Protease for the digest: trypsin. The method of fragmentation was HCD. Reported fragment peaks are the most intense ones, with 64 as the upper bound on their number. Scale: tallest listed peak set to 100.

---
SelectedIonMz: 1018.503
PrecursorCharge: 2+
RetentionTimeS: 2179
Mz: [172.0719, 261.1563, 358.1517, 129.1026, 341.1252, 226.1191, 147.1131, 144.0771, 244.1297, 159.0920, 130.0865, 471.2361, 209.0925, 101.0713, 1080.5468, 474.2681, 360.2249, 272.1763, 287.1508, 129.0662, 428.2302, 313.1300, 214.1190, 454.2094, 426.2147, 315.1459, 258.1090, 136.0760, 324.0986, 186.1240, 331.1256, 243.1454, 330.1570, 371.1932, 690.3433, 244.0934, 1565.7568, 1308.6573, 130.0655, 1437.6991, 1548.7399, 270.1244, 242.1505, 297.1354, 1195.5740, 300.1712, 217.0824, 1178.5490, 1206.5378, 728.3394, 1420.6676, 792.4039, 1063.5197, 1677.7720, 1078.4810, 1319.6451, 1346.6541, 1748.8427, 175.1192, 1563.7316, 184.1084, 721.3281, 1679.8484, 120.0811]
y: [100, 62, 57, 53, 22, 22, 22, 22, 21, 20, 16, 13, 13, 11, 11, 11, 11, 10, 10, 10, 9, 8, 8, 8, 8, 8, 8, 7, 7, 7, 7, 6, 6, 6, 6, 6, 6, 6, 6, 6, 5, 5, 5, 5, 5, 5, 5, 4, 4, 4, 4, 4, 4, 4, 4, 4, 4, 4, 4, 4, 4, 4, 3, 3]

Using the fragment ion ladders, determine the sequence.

The neutral mass is 2034.991 Da for the 2+ precursor at m/z 1018.503.

With water plus a proton (19.018) as the starting point, the y ladder from the C-terminus reads:
y1 147.1131: +128.0953 = K
y2 261.1563: +114.0432 = N
y3 360.2249: +99.0686 = V
y4 474.2681: +114.0432 = N
y6 690.3433: +216.0752 = a gap (could be D + T, or E + S, in either order)
y? 1080.5468: +390.2035 = a gap, left open
y? 1195.5740: +115.0272 = D
y? 1308.6573: +113.0833 = L/I
y? 1437.6991: +129.0418 = E
y? 1565.7568: +128.0577 = Q
Subtracting the last y ion from MH+: 470.24 = a gap, left open

Starting from a proton (1.007), the b series reads from the N-terminus:
b? 172.0719: +171.0646 = a gap (could be G + N, in either order)
b? 358.1517: +186.0798 = W
b? 471.2361: +113.0844 = L/I
b? 728.3394: +257.1033 = a gap (could be A + W, or C(+57.02) + P, or E + Q, in either order)
b? 1346.6541: +618.3147 = a gap, left open

These singly charged ions give only part of the sequence: [171.0646 Da]WLQELD[390.2035 Da][216.0752 Da]NVNK. I and L are not distinguished.

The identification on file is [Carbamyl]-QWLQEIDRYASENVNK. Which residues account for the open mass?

171.0646 Da is [Carbamyl]-Q, whose residues add up to 171.064.
390.2035 Da is RYA, whose residues add up to 390.202.
216.0752 Da is SE, whose residues add up to 216.075.
Its calculated mass is 2034.976 Da, and the precursor gives 2034.991.

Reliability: firm
What each peak is:
| m/z | ion |
|---|---|
| 147.1131 | y(1)+ |
| 261.1563 | y(2)+ |
| 360.2249 | y(3)+ |
| 474.2681 | y(4)+ |
| 690.3433 | y(6)+ |
| 1080.5468 | y(9)+ |
| 1195.5740 | y(10)+ |
| 1308.6573 | y(11)+ |
| 1437.6991 | y(12)+ |
| 1565.7568 | y(13)+ |
| 172.0719 | b(1)+ |
| 358.1517 | b(2)+ |
| 471.2361 | b(3)+ |
| 728.3394 | b(5)+ |
| 1346.6541 | b(10)+ |
| 129.1026 | y(1)-H2O+ |
| 130.0865 | y(1)-NH3+ |
| 243.1454 | y(2)-H2O+ |
| 244.1297 | y(2)-NH3+ |
| 1063.5197 | y(9)-NH3+ |
| 1178.5490 | y(10)-NH3+ |
| 1420.6676 | y(12)-NH3+ |
| 1548.7399 | y(13)-NH3+ |
| 341.1252 | b(2)-NH3+ |
| 454.2094 | b(3)-NH3+ |
| 144.0771 | a(1)+ |
| 330.1570 | a(2)+ |
| 186.1240 | NV-CO internal |
| 214.1190 | NV internal |
| 217.0824 | SE internal |
| 242.1505 | LQ internal |
| 244.0934 | EN internal |
| 258.1090 | QE internal |
| 272.1763 | WL-CO internal |
| 300.1712 | WL internal |
| 331.1256 | SEN internal |
| 371.1932 | LQE internal |
| 428.2302 | WLQ internal |
| 101.0713 | immonium Q |
| 136.0760 | immonium Y |
| 159.0920 | immonium W |